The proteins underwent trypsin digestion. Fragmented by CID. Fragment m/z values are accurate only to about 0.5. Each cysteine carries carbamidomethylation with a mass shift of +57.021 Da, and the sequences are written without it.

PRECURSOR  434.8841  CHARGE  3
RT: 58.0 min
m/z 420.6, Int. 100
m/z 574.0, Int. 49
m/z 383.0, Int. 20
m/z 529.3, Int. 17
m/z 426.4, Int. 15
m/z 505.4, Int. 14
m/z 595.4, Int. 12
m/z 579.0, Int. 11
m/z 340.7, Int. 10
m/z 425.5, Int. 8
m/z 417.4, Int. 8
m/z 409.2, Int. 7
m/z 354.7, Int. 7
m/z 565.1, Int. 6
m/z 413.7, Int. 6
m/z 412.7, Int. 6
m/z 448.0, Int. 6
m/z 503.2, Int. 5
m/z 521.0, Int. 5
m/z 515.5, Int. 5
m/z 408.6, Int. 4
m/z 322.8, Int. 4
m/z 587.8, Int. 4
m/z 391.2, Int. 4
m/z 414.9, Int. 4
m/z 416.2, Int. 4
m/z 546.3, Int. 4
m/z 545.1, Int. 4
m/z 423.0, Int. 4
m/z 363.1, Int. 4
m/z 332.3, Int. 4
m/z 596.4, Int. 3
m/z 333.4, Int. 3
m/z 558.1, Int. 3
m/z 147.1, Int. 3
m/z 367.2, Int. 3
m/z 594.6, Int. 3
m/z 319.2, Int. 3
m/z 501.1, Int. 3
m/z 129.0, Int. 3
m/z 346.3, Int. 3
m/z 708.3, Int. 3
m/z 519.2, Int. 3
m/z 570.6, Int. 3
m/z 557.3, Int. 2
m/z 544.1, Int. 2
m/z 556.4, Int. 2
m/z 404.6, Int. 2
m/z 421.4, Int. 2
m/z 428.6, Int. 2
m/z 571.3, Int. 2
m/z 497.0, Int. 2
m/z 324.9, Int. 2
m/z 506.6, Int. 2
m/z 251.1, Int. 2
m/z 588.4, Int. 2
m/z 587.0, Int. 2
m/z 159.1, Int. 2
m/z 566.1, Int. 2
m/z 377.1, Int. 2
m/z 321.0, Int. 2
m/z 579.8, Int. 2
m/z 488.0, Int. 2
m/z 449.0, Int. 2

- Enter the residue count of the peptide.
  Length: 9 residues.

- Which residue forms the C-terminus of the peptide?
  Lysine (K)

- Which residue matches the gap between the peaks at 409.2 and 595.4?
  A residue mass of 186.1, that of tryptophan (W), matches the observed gap of 186.2.

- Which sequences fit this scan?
  #1 (carb)-LHNYHWYVK | 0.90

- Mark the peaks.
  - 147.1: y1
- 383.0: y8³⁺
- 409.2: y3
- 505.4: y7²⁺
- 529.3: b7²⁺
- 574.0: y8²⁺
- 579.0: b8²⁺
- 595.4: y4
- 596.4: y4 iso1
- 708.3: b5

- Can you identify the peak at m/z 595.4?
  Ion y4 is the peak at m/z 595.4: the last 4 residues (WYVK), charge 1+.

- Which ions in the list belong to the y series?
  y1, y3, y4, y7 and y8.

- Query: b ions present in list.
  b5, b7 and b8.

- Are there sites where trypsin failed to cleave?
  It has none.